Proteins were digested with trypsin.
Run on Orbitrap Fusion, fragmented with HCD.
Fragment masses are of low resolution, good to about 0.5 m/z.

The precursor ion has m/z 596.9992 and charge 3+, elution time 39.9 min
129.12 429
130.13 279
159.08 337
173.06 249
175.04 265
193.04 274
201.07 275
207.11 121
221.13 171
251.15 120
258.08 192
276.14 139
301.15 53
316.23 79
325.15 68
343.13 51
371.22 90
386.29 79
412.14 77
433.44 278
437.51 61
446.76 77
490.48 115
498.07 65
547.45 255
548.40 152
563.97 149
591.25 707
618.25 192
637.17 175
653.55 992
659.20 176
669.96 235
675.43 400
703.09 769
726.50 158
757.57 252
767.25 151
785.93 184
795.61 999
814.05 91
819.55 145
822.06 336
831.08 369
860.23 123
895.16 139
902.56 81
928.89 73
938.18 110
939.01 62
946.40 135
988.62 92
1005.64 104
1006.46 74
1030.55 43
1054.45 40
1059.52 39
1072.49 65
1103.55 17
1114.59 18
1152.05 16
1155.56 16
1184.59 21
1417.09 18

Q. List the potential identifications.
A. KKSPNELVDDLFKGAK, probability 0.95

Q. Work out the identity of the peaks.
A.
| m/z | ion |
|---|---|
| 618.25 | y11++ |
| 767.25 | y14++ |
| 831.08 | y15++ |
| 173.06 | b3++ |
| 221.13 | b4++ |
| 563.97 | b10++ |
| 822.06 | b15++ |
| 201.07 | y2-NH3 |
| 258.08 | y3-NH3 |
| 386.29 | y4-NH3 |
| 316.23 | a3 |
| 129.12 | y1-H2O or b2++ |
| 591.25 | precursor-H2O+++ |